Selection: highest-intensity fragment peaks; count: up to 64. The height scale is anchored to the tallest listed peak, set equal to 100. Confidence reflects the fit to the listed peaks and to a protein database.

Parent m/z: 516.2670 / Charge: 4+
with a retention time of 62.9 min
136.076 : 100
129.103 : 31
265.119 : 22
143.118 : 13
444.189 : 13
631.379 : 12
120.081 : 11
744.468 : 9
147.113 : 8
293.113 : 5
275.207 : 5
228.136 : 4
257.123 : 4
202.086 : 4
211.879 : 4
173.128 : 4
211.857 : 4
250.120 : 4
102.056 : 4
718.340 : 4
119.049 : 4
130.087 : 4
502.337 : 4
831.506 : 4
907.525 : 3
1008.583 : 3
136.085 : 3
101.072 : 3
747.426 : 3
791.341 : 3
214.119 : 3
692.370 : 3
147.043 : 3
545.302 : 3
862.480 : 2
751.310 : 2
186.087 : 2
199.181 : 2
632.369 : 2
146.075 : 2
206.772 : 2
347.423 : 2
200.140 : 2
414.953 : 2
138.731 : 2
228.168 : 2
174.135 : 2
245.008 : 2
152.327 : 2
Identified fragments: 147.113 y1, 275.207 y2, 502.337 y4, 631.379 y5, 744.468 y6, 907.525 y7, 1008.583 y8, 293.113 b2, 129.103 y1-H2O, 130.087 y1-NH3, 265.119 a2, 200.140 int NI-CO, 228.136 int NI, 101.072 immonium Q, 102.056 immonium E, 136.076 immonium Y
Best candidate: YENYDKIQTYLENIKK, confident
Chemical formula: C94H144N22O30 | Explained intensity: 64% | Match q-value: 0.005 | Precursor neutral mass: 2061.039 Da

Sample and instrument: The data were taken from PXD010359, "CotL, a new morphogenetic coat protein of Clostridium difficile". The sample was sourced from Clostridioides difficile 630. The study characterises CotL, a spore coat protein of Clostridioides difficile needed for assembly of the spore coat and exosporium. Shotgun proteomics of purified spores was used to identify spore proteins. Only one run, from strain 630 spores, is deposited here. Recorded for this sample: strain: 630; material: spores; extract: total spore proteins, urea 8 M. Peptides were generated by digestion with trypsin. Tandem mass spectra were obtained on Q Exactive HF by means of HCD fragmentation.